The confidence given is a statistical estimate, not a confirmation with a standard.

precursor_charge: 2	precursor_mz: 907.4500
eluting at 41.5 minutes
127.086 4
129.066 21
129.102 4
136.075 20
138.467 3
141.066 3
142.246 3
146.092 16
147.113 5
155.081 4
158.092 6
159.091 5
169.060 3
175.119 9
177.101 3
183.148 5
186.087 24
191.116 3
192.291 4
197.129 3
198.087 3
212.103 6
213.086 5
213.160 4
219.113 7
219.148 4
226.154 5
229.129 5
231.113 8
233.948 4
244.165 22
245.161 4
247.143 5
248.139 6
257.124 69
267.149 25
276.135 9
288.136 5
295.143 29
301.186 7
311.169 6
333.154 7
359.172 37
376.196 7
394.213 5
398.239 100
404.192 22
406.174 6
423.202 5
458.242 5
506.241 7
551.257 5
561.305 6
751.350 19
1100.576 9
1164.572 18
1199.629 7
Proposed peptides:
- AGQFFVGATLNM(ox)YPGPK (confident)
Modifications: oxidation on M12
Calculated monoisotopic mass: 1812.8869 Da
Error: -0.8 ppm
Protein: Methanol dehydrogenase (LMG27198_46080, A0A9W6LUK1)
Position in protein: 454-470
Neutral mass: 1812.885 Da
Residues whose order the peaks leave open: A1-G2, G7-M12
Peak labels:
127.086 → internal PG-CO
129.066 → b2+
129.102 → y1-H2O+
136.075 → imm(Y)
147.113 → y1+
155.081 → internal PG
158.092 → internal GQ-CO
186.087 → internal GQ
219.148 → internal FV-CO
226.154 → y2-H2O+
229.129 → a3+
244.165 → y2+
247.143 → internal FV
248.139 → internal QF-CO
257.124 → b3+
267.149 → internal FF-CO
276.135 → internal QF
295.143 → internal FF
301.186 → y3+
333.154 → internal GQF
376.196 → a4+
394.213 → internal FFV
398.239 → y4+
404.192 → b4+
423.202 → internal QFF
551.257 → b5+
561.305 → y5+
1100.576 → y11-CH4SO+
1164.572 → y11+

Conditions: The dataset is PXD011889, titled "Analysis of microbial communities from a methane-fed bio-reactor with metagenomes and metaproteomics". Urea lysis with sonication, reduction/alkylation, two-step trypsin digestion, high-pH reverse-phase fractionation pooled into four fractions; nanoLC (EASY-nLC 1000) C18 gradient, NSI, Q Exactive Plus data-dependent MS/MS (top 20). Experimental condition: organism: bioreactor microbial community (Methylocystis, Pseudoxanthomonas, Meiothermus); treatment: methane with selenate as electron acceptor. The protease used was trypsin. Fragmentation by HCD; spectra measured on Q Exactive Plus.